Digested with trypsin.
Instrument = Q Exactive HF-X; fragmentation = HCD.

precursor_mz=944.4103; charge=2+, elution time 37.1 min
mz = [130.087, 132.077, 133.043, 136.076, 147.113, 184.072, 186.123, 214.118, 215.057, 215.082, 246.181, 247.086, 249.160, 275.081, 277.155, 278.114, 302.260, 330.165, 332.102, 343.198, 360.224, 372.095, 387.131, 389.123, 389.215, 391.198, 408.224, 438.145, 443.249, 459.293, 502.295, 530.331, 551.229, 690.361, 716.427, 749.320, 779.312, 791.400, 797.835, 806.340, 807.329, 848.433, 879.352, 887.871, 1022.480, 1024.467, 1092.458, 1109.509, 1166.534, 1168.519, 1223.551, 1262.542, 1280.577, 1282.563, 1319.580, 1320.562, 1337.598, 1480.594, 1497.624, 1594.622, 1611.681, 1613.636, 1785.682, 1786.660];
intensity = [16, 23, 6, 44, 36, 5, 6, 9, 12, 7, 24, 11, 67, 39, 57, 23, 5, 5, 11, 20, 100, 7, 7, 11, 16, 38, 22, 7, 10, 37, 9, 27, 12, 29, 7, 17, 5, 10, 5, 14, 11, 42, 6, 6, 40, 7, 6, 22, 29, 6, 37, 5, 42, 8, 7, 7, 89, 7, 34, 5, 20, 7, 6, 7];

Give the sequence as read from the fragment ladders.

Precursor m/z 944.4103 at 2+ works out to 1886.806 Da neutral mass.

Start at 19.018 (water plus a proton) and follow the y series from the C-terminus:
y1 147.113: +128.095 = K
y2 246.181: +99.068 = V
y3 360.224: +114.043 = N
y4 459.293: +99.069 = V
y5 530.331: +71.038 = A
y6 690.361: +160.030 = C(+57.02)
y8 848.433: +158.072 = possibly A + S, or G + T
y? 1022.480: +174.047 = a mass that would fit S + S
y? 1109.509: +87.029 = S
y? 1166.534: +57.025 = G
y? 1223.551: +57.017 = G
y? 1280.577: +57.026 = G
y? 1337.598: +57.021 = G
y? 1497.624: +160.026 = C(+57.02)
y? 1611.681: +114.057 = N
Going from the last y ion to the whole peptide (MH+): 276.13 = possibly L/I + Y

b-ion series, N-terminus onward, starting at 1.007 (a proton):
b2 277.155: +276.148 = possibly L/I + Y
b3 391.198: +114.043 = N
b4 551.229: +160.031 = C(+57.02)
b? 779.312: +228.083 = possibly M + P, or N + N

That gives [276.148]NC(cam)GGGGS[174.047][158.072]C(cam)AVNVK; these steps do not settle the rest.

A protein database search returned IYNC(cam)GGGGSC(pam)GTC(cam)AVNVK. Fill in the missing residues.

276.148: IY, 276.147 by calculation
174.047: C(pam), 174.046 by calculation
158.072: GT, 158.069 by calculation
Its calculated mass is 1886.807 Da, and the precursor gives 1886.806.

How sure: 90%
Ion assignments:
y(1)-NH3 130.087
imm C(cam) 133.043
imm Y 136.076
y(1) 147.113
int VN-CO 186.123
int VN 214.118
y(2) 246.181
int NC(cam)-CO 247.086
a(2) 249.160
int NC(cam) 275.081
b(2) 277.155
int YN 278.114
int NC(cam)G 332.102
y(3)-NH3 343.198
y(3) 360.224
int NC(cam)GG 389.123
b(3) 391.198
int YNC(cam) 438.145
y(4) 459.293
y(5) 530.331
b(4) 551.229
y(6) 690.361
y(15)^2 749.320
b(8) 779.312
y(16)^2 806.340
y(8) 848.433
y(17)-NH3^2 879.352
y(17)^2 887.871
y(9) 1022.480
y(10) 1109.509
y(11) 1166.534
y(12) 1223.551
y(13) 1280.577
y(14)-H2O 1319.580
y(14)-NH3 1320.562
y(14) 1337.598
y(15)-NH3 1480.594
y(15) 1497.624
y(16) 1611.681